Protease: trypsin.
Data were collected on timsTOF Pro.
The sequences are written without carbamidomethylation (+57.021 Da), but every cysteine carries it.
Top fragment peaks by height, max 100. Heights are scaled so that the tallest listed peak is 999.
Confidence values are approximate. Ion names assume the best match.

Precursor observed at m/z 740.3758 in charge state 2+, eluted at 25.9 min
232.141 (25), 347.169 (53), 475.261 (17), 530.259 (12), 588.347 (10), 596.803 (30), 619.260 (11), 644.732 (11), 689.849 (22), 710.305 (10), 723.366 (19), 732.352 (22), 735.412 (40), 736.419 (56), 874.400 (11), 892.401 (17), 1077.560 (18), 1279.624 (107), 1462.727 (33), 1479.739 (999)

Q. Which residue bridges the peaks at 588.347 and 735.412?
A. Taking the difference yields 147.065, in agreement with phenylalanine (F), residue mass 147.068.

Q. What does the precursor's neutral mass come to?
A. Using (m/z − 1.00728) × 2, the mass is 1478.737 Da.

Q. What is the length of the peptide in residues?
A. 13 residues.

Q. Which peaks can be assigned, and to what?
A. 232.141 is y2+, 347.169 is y3+, 475.261 is y4+, 588.347 is y5+, 596.803 is y10++, 689.849 is y12++, 735.412 is y6+, 874.400 is b8-H2O+, 892.401 is b8+, 1077.560 is y9+, 1279.624 is y11+, 1479.739 is p+

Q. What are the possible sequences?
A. TVSDNDLFLKN(deam)GR
Reliability: 0.99

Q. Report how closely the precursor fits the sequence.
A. theoretical_mz=740.3755; error=+0.4 ppm.

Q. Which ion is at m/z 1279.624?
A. m/z 1279.624 is assigned as y11+, that is, the last 11 residues (SDNDLFLKNGR), charge 1+.